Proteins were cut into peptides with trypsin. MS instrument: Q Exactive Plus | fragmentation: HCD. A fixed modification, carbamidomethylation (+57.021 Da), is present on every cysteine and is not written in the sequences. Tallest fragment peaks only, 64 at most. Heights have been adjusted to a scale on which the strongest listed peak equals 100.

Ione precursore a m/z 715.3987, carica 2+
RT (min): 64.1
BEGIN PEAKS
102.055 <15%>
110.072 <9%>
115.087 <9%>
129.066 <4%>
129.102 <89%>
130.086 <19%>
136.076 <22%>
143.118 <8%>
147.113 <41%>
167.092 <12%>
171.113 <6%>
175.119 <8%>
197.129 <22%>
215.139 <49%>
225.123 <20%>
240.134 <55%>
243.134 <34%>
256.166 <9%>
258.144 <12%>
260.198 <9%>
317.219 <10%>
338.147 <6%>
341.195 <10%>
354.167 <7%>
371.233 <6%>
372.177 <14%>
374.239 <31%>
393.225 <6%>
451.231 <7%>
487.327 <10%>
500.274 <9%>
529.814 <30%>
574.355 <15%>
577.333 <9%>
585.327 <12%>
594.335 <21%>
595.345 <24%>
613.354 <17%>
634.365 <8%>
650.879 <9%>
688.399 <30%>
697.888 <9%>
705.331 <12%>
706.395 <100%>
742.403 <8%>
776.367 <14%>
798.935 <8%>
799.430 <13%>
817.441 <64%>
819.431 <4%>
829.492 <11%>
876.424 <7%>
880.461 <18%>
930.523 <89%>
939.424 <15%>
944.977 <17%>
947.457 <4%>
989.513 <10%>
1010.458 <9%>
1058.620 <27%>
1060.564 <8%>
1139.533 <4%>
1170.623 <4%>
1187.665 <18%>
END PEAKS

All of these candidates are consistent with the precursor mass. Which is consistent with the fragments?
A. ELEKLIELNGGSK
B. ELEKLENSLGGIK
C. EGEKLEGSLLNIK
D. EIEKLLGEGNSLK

B, namely ELEKLENSLGGIK. In terms of matched b and y ions, the counts are 12 for A, 19 for B, 7 for C and 14 for D.

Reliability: confident
Fragment ions: a1 102.055 | y1-H2O 129.102 | y1-NH3 130.086 | int(LG-CO) 143.118 | y1 147.113 | int(LG) 171.113 | a2 215.139 | b2-H2O 225.123 | int(EK-H2O) 240.134 | b2 243.134 | int(EK) 258.144 | y2 260.198 | y3 317.219 | b3-H2O 354.167 | b3 372.177 | y4 374.239 | y5 487.327 | b4 500.274 | y10²⁺ 529.814 | y6 574.355 | y11-H2O²⁺ 585.327 | y11²⁺ 594.335 | b5-H2O 595.345 | b5 613.354 | y12²⁺ 650.879 | y7 688.399 | precursor-H2O²⁺ 706.395 | b6 742.403 | y8-H2O 799.430 | y8 817.441 | y9 930.523 | y10 1058.620 | y11 1187.665
Likely co-fragmented peptide: HVGVLQGSTQEAYANETWR, charge 3, m/z 716.01; its peaks: y1 175.119 | b4 393.225 | b6 634.365 | y5 705.331 | y6 776.367